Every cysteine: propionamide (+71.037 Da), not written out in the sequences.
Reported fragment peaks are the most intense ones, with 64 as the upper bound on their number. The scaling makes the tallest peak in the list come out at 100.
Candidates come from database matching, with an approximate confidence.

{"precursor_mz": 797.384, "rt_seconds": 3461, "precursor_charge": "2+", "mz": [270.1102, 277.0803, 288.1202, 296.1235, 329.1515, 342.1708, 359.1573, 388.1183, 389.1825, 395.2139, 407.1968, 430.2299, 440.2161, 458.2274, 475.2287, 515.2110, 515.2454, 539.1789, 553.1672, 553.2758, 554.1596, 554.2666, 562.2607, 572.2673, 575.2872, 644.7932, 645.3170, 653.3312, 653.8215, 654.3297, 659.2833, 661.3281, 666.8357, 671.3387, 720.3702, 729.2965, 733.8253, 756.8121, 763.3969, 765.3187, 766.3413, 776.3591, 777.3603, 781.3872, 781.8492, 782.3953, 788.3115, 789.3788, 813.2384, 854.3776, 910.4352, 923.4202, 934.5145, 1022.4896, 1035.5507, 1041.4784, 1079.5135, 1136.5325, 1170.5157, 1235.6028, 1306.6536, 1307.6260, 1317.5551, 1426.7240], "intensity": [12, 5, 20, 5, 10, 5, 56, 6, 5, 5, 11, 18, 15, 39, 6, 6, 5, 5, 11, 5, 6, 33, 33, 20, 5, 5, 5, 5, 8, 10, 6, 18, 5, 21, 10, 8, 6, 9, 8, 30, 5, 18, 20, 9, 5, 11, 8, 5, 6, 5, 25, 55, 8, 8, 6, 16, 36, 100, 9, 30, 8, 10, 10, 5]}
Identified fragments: y4 475.2287, y5 +S 562.2607, y6 +V 661.3281, y7 +D 776.3591, y8 +F 923.4202, y9 +V 1022.4896, y10 +G 1079.5135, y11 +G 1136.5325, y12 +V 1235.6028, y13 +A 1306.6536, y13^2+ 653.8215, b3 +DTA 288.1202, b4 +A 359.1573, b5 +V 458.2274, b6 +G 515.2454, b7 +G 572.2673, b8 +V 671.3387, y13-NH3^2+ 645.3170, b3-H2O 270.1102, b5-H2O 440.2161, b7-H2O 554.2666, b8-H2O 653.3312, a5 430.2299
Candidates:
- DTAAVGGVFDVSNADR, near certain
Mods: none; Chemical formula: C66H104N20O26; Theoretical neutral mass: 1592.7431 Da; Backbone bonds with an ion: 10 of 15; Species: Homo sapiens; Cleavage: one end was not made by the enzyme

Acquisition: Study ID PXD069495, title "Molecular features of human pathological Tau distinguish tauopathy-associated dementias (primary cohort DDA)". The sample material stems from Homo sapiens. Conditions of this sample: material: cerebral cortex; clinical group: Alzheimer disease; extract: sarkosyl-insoluble fraction. Proteins were cut into peptides with trypsin. Instrument of acquisition: timsTOF Pro.